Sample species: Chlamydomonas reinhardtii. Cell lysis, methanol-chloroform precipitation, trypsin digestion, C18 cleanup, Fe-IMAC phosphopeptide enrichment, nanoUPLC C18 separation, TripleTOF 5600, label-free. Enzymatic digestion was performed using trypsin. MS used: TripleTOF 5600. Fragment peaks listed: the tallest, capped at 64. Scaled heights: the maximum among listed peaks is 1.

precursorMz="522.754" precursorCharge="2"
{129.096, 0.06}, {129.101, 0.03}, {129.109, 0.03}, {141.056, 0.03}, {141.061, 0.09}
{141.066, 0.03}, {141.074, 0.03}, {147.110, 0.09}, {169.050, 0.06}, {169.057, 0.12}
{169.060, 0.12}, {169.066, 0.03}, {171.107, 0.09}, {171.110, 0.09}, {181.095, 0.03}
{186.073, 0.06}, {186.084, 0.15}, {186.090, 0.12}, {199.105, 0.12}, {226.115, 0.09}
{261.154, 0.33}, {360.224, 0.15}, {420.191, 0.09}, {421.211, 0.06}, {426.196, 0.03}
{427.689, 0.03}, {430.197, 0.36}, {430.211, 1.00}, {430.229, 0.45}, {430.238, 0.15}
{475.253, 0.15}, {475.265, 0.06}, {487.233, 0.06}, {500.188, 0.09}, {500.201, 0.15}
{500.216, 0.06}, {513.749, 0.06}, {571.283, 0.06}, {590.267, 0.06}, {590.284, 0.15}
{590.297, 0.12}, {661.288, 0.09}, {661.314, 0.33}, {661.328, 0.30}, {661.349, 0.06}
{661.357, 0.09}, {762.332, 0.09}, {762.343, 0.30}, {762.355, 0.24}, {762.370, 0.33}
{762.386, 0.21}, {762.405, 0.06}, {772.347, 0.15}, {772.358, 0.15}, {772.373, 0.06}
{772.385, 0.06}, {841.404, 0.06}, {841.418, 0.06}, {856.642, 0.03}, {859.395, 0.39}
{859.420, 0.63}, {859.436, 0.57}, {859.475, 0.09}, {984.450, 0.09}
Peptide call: ANPTADDVNK (0.99)
Mods: none | Elemental formula: C42H69N13O18 | Monoisotopic mass: 1043.4884 Da | Bond coverage: 9 of 9 | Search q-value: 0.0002 | Measured neutral mass: 1043.493 Da | Stretches of unproven order: none
Peaks accounted for:
mz,ion
129.101,y1-H2O
147.110,y1
169.060,b2-NH3
186.090,b2
261.154,y2
360.224,y3
421.211,y8-H2O^2
430.211,y8^2
475.253,y4
487.233,y9^2
500.201,int(PTADD)
513.749,precursor-H2O^2
590.284,y5
661.314,y6
762.370,y7
841.404,y8-H2O
859.420,y8